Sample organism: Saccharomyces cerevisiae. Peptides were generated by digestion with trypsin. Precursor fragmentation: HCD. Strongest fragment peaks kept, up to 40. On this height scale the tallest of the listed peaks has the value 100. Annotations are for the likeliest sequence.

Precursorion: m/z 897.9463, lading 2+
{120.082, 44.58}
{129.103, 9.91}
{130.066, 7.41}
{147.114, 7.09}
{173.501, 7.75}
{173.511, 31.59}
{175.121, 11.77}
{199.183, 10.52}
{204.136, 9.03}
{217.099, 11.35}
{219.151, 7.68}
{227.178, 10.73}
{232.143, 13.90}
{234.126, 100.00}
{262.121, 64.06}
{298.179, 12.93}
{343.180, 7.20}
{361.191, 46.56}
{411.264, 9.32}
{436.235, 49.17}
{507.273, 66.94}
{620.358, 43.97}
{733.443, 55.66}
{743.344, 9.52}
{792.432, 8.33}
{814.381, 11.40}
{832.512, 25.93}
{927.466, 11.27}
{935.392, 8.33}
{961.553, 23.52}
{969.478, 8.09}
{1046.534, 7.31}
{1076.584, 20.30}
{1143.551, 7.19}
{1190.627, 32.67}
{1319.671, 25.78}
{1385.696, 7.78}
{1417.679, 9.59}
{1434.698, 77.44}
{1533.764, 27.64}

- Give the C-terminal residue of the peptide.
  It is arginine (R).

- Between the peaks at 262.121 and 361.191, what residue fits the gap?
  Measured gap 99.070 versus residue mass 99.068: a match to valine (V).

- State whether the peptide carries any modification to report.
  Nope.

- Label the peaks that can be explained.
  234.126 a2, 1434.698 y13, 507.273 y5, 262.121 b2, 733.443 y7, 436.235 y4, 361.191 b3, 120.082 imm F, 620.358 y6, 1190.627 y11, 1533.764 y14, 832.512 y8, 1319.671 y12, 961.553 y9, 1076.584 y10, 232.143 y2, 175.121 y1, 227.178 internal LL, 199.183 internal LL-CO, 1417.679 y13-NH3, 343.180 b3-H2O

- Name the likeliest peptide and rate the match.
  NFVDENDEVLLAGFGR
How sure: near certain, 99%